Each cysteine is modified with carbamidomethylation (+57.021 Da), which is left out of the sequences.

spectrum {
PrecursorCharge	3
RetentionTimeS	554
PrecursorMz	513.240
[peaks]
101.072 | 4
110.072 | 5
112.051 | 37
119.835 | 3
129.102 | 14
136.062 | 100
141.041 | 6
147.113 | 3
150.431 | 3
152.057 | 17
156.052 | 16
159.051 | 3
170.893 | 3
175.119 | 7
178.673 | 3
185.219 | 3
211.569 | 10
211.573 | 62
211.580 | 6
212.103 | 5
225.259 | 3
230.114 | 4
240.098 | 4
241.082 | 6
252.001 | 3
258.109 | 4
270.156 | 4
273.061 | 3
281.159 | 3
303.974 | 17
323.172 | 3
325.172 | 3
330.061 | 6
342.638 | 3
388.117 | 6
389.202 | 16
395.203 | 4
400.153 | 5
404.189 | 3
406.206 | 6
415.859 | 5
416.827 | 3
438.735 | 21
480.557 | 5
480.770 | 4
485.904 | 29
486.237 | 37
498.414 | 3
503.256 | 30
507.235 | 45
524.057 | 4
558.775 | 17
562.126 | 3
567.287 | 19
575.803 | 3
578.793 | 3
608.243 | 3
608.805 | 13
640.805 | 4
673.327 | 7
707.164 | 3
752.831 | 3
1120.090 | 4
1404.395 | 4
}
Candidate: QEM[+15.9949]QEVQSSRSGR (confidence 99%)
PTMs: oxidation on M3
Calculated monoisotopic mass: 1536.6951 Da
Explained intensity: 30%
Backbone bonds with an ion: 7 of 12
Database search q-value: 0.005
Marked peaks: a1+ at 101.07, y1+ at 175.12, a2+ at 230.11, b2-H2O+ at 240.10, b2-NH3+ at 241.08, b2+ at 258.11, y6++ at 325.17, b3-NH3+ at 388.12, y7++ at 389.20, y8++ at 438.74, y9++ at 503.26, precursor-H2O+++ at 507.24, y10-NH3++ at 558.78, y10++ at 567.29, y11-CH4SO++ at 608.81, y11++ at 640.81

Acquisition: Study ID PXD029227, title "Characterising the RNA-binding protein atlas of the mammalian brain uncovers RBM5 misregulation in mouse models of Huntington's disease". Sample origin: Mus musculus. Sample conditions: material: brain hemisphere dissociated cells; genotype: wild type (R6/2 littermate); treatment: UV cross-linked (254 nm); extract: oligo(dT) pull-down of RNA-bound peptides; method: Q Exactive HF, C18 nanoLC, DDA. Protease: trypsin. Fragmentation used: HCD.